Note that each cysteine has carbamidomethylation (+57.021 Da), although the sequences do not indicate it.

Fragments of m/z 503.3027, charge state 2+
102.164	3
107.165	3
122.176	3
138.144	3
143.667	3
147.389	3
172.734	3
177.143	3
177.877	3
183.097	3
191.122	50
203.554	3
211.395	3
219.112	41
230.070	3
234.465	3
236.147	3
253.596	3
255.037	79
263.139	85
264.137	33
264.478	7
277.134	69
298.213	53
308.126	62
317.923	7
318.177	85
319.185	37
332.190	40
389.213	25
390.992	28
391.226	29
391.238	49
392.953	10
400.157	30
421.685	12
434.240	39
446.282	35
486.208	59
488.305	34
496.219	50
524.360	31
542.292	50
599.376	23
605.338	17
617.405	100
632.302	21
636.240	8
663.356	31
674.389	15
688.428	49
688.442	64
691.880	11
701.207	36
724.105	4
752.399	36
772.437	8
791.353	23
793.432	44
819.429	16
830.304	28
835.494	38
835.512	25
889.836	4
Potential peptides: {"GIFAIIKPF": "95%"}
Mods: none; Cleavages seen: 5 of 8; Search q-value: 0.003; Observed mass: 1004.591 Da; Specificity: one end was not made by the enzyme; Residues the ladder does not order: G1-I2, P8-F9
Annotation:
- y(2), 263.14
- int. AII, 298.21
- b(3), 318.18
- y(3), 391.24
- y(5), 617.41
- y(6), 688.44
- y(7), 835.51

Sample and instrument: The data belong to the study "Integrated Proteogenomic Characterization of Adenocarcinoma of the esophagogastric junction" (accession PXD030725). The material is from Homo sapiens. Sample conditions: material: esophagogastric junction tissue. Digest: trypsin. Acquisition was done on autoflex.